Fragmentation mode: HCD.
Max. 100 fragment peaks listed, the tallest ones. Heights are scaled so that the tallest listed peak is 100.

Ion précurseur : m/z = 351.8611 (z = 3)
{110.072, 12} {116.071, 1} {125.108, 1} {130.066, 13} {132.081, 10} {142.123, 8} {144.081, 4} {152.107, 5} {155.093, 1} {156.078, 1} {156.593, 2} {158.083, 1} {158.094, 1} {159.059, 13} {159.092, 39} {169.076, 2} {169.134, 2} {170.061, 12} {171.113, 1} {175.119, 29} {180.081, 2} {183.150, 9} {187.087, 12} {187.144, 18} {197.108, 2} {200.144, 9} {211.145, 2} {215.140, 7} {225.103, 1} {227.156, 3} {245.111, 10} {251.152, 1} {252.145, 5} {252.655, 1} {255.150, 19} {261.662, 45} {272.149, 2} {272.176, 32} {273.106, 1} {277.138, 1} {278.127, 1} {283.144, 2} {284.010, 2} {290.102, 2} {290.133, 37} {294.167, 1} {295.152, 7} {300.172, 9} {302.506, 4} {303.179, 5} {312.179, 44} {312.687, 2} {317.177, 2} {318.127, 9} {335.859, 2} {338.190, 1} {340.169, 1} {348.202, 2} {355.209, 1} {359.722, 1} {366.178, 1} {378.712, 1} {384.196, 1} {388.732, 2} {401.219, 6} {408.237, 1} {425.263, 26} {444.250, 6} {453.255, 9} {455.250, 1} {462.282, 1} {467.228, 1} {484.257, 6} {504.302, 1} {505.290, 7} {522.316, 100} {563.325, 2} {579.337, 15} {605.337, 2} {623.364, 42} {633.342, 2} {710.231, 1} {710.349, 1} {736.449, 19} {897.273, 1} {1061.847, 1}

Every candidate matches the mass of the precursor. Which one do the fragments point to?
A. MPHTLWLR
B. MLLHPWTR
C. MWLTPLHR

C: MWLTPLHR. The number of matched b and y ions is 1 for A, 1 for B and 9 for C.

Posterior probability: 99%
Labelled peaks:
110.072: imm. H
156.593: y2^2
158.094: y1-NH3
159.092: imm. W
175.119: y1
183.150: internal-PL-CO
187.144: internal-LT-CO
211.145: internal-PL
215.140: internal-LT
251.152: internal-LH
261.662: y4^2
272.176: internal-WL-CO
290.133: a2
294.167: y2-H2O
295.152: y2-NH3
300.172: internal-WL
303.179: y5-H2O^2
312.179: y2
318.127: b2
348.202: internal-PLH
359.722: y6-H2O^2
401.219: internal-WLT
408.237: y3-NH3
425.263: y3
453.255: y7-NH3^2
504.302: y4-H2O
505.290: y4-NH3
522.316: y4
623.364: y5
736.449: y6